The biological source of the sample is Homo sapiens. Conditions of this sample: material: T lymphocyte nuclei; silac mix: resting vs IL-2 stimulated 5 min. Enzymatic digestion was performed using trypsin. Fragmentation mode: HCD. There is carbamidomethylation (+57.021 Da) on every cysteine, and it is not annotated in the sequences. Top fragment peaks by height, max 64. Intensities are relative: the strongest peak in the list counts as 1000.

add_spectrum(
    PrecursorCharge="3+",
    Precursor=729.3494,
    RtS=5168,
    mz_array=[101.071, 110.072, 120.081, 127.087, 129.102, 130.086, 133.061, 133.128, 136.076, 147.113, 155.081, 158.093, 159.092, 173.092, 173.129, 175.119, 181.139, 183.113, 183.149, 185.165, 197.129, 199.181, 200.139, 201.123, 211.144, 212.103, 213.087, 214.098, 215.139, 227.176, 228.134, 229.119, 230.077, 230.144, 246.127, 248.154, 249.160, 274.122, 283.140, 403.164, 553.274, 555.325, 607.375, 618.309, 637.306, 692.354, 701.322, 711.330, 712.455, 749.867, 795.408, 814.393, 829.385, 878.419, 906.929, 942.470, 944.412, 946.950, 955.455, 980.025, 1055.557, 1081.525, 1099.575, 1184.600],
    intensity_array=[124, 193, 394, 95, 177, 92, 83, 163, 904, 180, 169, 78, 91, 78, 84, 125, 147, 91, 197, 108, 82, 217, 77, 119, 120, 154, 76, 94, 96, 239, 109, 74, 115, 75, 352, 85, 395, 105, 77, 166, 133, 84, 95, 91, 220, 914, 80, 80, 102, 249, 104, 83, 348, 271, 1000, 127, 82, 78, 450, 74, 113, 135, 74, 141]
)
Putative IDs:
1. LYPGGAEN[+0.9840]GRLLDFEFSSGR - highly likely
Modifications: deamidation on N8 | Formula: C97H144N26O32 | Monoisotopic mass: 2185.0440 Da | Precursor error: -8.1 ppm | Cleavages seen: 10 of 19 | From protein: GDH/6PGL endoplasmic bifunctional protein (H6PD, O95479) | Location: 500-519 | Observed mass: 2185.026 Da
Assigned peaks: {"120.081": "immonium F", "127.087": "int. PG-CO", "136.076": "immonium Y", "155.081": "int. PG", "158.093": "y1-NH3", "175.119": "y1", "199.181": "int. LL-CO", "201.123": "int. LD-CO", "212.103": "int. PGG", "227.176": "int. LL", "229.119": "int. LD", "249.160": "a2", "283.140": "int. PGGA", "553.274": "y5", "637.306": "y18^3+", "692.354": "y12^2+", "749.867": "y13^2+", "814.393": "y14^2+", "829.385": "y7", "878.419": "y16^2+", "906.929": "y17^2+", "944.412": "y8", "946.950": "y18-NH3^2+", "955.455": "y18^2+"}